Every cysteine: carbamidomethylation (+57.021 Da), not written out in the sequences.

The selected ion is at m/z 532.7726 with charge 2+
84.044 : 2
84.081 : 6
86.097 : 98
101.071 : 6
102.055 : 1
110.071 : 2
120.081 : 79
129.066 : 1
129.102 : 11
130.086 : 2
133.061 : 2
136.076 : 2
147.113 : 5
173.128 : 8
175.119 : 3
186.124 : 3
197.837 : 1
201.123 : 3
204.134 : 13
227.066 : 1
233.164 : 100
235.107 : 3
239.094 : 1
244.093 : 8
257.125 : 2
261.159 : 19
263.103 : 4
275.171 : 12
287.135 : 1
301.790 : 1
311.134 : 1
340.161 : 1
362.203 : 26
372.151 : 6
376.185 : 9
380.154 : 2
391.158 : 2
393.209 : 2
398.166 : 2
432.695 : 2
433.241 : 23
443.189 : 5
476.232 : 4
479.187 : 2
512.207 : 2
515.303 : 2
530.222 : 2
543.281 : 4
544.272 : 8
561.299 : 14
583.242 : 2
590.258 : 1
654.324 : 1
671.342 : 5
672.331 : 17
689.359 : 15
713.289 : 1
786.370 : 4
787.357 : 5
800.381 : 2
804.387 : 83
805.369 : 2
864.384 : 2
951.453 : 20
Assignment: LFDQQASAGK - very high, 99%
Mods: none
Calculated mass: 1063.5298 Da
Error: +0.8 ppm
Matched intensity: 92%
Bond coverage: 9 of 9
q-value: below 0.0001
Protein's organism: Sordaria macrospora
Neutral mass: 1063.531 Da
Annotation:
233.164  a(2)
86.097  L/I immonium
804.387  y(8)
120.081  F immonium
362.203  y(4)
433.241  y(5)
951.453  y(9)
261.159  b(2)
672.331  y(7)-NH3
689.359  y(7)
561.299  y(6)
204.134  y(2)
275.171  y(3)
129.102  y(1)-H2O
376.185  b(3)
544.272  y(6)-NH3
244.093  int DQ
372.151  int DQQ
84.081  K-NH3 immonium
101.071  Q immonium
147.113  y(1)
787.357  y(8)-NH3
671.342  y(7)-H2O
443.189  int DQQA
786.370  y(8)-H2O
263.103  int FD
476.232  y(9)²⁺
186.124  y(2)-H2O
235.107  int FD-CO
130.086  y(1)-NH3
84.044  Q-NH3 immonium
391.158  int FDQ
257.125  int QQ
287.135  int QAS
129.066  int AG

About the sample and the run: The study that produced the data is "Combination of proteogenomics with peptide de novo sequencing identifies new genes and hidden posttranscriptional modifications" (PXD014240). The origin of the sample is Sordaria macrospora. Sample conditions: strain: R19027 (wild type); genotype: wild type; genome: PRJNA391581; material: mycelium; time: 7 days; medium: BMM liquid medium; method: trypsin digestion, pH 8. The peptides come from proteins digested with trypsin.